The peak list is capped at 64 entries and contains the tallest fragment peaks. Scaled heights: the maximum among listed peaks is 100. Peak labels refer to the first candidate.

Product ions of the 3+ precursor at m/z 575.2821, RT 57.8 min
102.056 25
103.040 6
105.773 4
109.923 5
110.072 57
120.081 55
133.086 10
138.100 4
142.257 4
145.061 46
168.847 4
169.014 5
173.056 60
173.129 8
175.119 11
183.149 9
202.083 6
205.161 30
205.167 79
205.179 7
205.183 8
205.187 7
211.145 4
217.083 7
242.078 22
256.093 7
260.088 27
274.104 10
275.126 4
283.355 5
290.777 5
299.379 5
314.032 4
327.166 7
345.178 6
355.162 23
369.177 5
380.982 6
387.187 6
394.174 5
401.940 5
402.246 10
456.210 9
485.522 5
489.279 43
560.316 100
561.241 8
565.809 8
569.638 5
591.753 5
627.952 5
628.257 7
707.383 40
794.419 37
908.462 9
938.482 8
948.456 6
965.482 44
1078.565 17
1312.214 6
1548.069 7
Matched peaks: 175.119 [y_1 +R], 402.246 [y_3 +NI], 489.279 [y_4 +S], 560.316 [y_5 +A], 707.383 [y_6 +F], 794.419 [y_7 +S], 908.462 [y_8 +N], 965.482 [y_9 +G], 1078.565 [y_10 +L], 173.056 [b_1 +(+43.01)-E], 260.088 [b_2 +S], 948.456 [y_9-NH3], 242.078 [b_2-H2O], 355.162 [b_3-H2O], 628.257 [b_6-H2O], 145.061 [a_1], 345.178 [a_3], 202.083 [int NS], 217.083 [int SE], 256.093 [int GSE-H2O], 274.104 [int GSE], 387.187 [int IGSE], 102.056 [imm(E)], 120.081 [imm(F)]
Sequence: (+43.01)-ESIGSELGNSFASNIR
Conf.: 99%
Other candidates: none in contention
Chemical formula: C71H114N22O28; Error: +4.2 ppm; Organism: Homo sapiens; Residues the ladder does not order: I3-E6, N14-I15

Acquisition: The sample was obtained from Homo sapiens. Recorded for this sample: strain: U2OS; material: cells; method: Q Exactive HF; fraction: F2. Proteins were digested with trypsin. The peptide ions were fragmented by HCD.